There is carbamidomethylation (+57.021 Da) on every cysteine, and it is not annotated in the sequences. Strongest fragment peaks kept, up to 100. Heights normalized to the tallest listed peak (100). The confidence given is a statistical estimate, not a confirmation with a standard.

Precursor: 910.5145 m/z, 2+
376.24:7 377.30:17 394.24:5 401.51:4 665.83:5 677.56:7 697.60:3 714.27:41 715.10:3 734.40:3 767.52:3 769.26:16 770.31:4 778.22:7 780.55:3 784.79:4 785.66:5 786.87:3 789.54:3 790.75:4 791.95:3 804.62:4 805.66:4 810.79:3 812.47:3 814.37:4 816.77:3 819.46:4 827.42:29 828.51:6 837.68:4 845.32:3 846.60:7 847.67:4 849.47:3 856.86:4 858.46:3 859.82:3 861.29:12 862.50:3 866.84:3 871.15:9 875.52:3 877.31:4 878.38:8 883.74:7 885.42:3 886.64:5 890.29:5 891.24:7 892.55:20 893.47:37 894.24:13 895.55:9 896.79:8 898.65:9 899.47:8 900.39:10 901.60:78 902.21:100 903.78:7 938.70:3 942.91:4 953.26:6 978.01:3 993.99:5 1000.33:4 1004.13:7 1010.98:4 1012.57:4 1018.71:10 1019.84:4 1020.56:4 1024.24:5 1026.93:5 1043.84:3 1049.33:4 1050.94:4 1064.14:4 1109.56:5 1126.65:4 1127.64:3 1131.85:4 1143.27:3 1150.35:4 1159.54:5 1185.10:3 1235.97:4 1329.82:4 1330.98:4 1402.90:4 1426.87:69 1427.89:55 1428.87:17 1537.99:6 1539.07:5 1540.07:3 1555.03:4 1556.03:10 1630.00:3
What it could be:
#1 QHQPPTLDLLFELLR (prob. 90%)
Precursor error: +8.4 ppm
Explained intensity: 37%
Bonds covered: 5 of 14
Protein: Brefeldin A-inhibited guanine nucleotide-exchange protein 3 (Arfgef3, Q3UGY8)
Residues: 1466-1480
Organism: Mus musculus
Identified fragments:
b(3)-H2O	376.24
b(3)-NH3	377.30
b(3)	394.24
y(5)	677.56
y(12)^2+	714.27
y(13)-H2O^2+	769.26
b(8)-NH3	900.39
precursor-H2O^2+	901.60
b(9)-H2O	1012.57
y(8)	1018.71
y(8) isotope	1019.84
b(10)-NH3	1126.65
b(10)-NH3 isotope	1127.64
y(11)	1329.82
y(12)	1426.87
y(12) isotope	1427.89
y(13)	1555.03

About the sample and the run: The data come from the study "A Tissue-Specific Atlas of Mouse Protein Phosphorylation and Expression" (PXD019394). Species sampled: Mus musculus. Sample conditions: run type: fraction series; material: brain; extract: whole proteome, in-gel tryptic digest; fraction: 2. The peptides come from proteins digested with trypsin. Instrument: LTQ Orbitrap (fragmentation by CID). The fragment scans are low resolution (about ±0.5 m/z).